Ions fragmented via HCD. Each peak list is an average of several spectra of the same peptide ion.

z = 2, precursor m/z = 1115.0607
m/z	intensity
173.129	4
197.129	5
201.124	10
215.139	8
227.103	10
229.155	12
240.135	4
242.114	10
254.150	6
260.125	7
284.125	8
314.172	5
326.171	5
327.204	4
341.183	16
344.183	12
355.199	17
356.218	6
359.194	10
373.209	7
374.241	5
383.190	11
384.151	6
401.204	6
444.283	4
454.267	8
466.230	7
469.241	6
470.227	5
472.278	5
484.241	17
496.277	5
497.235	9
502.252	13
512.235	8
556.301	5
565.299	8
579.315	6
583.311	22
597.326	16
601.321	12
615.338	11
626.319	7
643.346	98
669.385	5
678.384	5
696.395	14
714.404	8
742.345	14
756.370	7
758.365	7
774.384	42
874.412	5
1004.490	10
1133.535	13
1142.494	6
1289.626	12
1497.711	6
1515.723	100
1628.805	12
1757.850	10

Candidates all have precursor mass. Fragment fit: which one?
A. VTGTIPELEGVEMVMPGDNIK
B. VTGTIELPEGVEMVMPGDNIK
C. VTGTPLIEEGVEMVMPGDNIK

B, sequence VTGTIELPEGVEMVMPGDNIK. For the b and y ions, the match counts are 10 for A, 15 for B and 8 for C.

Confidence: 0.99
Annotated peaks:
y14	1515.723
y6	643.346
y7	774.384
b6-H2O	583.311
b4-H2O	341.183
b7-H2O	696.395
y10	1133.535
y12	1289.626
b6	601.321
y15	1628.805
int(TIE)	344.183
int(PEGV)	383.190
int(TGT-H2O)	242.114
y9	1004.490
y16	1757.850
b2	201.124
int(PE)	227.103
b4	359.194
int(PGDNI)	497.235
b5-H2O	454.267
int(PEGVE)	512.235
int(TI)	215.139
int(PEG)	284.125
b7	714.404
int(TGTI)	373.209
y14^2	758.365
y7-H2O	756.370
y6-NH3	626.319
int(TGT)	260.125
int(PGDN)	384.151
int(GTIE)	401.204
y14-H2O	1497.711
int(IEL)	356.218
y3	374.241
b5	472.278
int(TIE-H2O)	326.171
int(TI-H2O)	197.129
a5	444.283
b3-H2O	240.135
a2	173.129